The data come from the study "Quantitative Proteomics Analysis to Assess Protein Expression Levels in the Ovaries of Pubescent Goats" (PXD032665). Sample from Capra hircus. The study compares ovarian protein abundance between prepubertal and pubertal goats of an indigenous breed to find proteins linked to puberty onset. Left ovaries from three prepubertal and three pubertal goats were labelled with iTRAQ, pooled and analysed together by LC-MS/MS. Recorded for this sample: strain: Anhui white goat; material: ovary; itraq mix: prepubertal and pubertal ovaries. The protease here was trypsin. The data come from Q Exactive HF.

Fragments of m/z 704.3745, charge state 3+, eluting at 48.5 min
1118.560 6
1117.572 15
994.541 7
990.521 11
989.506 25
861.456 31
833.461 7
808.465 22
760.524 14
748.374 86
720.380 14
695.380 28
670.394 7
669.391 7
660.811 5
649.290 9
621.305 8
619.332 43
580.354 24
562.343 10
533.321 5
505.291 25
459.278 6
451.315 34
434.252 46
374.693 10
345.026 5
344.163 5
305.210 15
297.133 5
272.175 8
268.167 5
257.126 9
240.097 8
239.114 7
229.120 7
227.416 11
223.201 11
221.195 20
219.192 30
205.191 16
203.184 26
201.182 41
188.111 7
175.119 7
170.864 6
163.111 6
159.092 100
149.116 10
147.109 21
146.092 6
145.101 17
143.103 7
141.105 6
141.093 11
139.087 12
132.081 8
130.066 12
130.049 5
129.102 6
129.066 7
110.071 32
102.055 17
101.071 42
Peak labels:
m/z 451.315: y1
m/z 580.354: y2
m/z 695.380: y3
m/z 808.465: y4
m/z 994.541: y5
m/z 434.252: b1
m/z 505.291: b2
m/z 619.332: b3
m/z 748.374: b4
m/z 861.456: b5
m/z 989.506: b6
m/z 1117.572: b7
m/z 562.343: y2-H2O
m/z 720.380: a4
m/z 833.461: a5
m/z 101.071: Imm-Q
m/z 102.055: Imm-E
m/z 159.092: Imm-W
m/z 305.210: intact tag
Possible sequences:
- [+304.2054]-EANELQQWIN[+0.9840]EK[+304.2054], probability 99%
Modifications: an iTRAQ 8-plex tag on the N-terminus, deamidation on N10 and an iTRAQ 8-plex tag on K12
Calculated mass: 2110.1156 Da
Mass error: -6.6 ppm
Share of listed intensity explained: 55%
Bond coverage: 11 of 11
Precursor neutral mass: 2110.102 Da
Residues the ladder does not order: none